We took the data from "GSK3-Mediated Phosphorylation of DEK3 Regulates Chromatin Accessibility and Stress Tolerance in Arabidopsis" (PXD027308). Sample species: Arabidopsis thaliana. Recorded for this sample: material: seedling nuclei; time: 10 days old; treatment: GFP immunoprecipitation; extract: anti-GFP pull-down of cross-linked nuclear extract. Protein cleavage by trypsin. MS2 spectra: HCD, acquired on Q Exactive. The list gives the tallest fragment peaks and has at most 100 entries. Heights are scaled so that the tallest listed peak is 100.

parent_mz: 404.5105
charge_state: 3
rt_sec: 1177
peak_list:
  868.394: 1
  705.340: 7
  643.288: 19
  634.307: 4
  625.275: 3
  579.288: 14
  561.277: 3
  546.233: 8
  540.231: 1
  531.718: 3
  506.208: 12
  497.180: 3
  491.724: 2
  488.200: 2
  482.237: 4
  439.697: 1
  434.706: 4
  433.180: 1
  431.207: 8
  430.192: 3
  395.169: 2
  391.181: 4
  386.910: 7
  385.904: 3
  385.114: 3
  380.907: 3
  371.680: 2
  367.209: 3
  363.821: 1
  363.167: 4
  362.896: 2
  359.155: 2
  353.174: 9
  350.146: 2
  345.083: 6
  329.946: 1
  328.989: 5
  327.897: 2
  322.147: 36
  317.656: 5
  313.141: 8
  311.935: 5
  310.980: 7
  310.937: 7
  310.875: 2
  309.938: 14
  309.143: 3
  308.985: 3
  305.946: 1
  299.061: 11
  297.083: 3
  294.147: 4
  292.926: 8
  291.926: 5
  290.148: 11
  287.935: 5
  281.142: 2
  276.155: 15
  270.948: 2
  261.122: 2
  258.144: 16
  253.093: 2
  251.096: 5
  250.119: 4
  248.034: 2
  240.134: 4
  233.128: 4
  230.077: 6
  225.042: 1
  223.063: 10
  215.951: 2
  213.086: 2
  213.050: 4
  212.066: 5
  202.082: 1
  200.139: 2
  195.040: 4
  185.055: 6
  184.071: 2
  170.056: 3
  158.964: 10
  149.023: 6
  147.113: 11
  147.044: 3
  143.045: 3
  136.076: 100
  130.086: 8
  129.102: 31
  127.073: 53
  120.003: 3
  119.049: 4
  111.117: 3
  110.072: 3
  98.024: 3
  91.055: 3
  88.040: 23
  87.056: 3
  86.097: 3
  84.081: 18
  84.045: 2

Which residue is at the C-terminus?
K = lysine.

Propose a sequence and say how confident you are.
DNNYAKDDEK [0.99]

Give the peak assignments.
y1: 147.11
y2: 276.16
y3: 391.18
y4: 506.21
y5: 634.31
y5++: 317.66
y6: 705.34
y6++: 353.17
y7++: 434.71
y8++: 491.72
b2: 230.08
y1-H2O: 129.10
y1-NH3: 130.09
y2-H2O: 258.14
y4-H2O: 488.20
y5-NH3++: 309.14
y9-NH3++: 540.23
b2-H2O: 212.07
b2-NH3: 213.05
a1: 88.04
a2: 202.08
internal-KDD: 359.16
internal-AKDD: 430.19
Imm-E-H2O: 84.05
Imm-K-NH3: 84.08
Imm-N: 87.06
Imm-Y: 136.08

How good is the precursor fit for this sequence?
The theoretical m/z is 404.5107, which gives an error of -0.4 ppm.

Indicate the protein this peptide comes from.
DEK domain-containing chromatin-associated protein 3 (DEK3, Q9SUA1), residues 134 to 143; number of other genes with the same peptide: 4.

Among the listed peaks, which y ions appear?
y1, y2, y3, y4, y5, y6, y7 and y8.

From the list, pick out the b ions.
b2.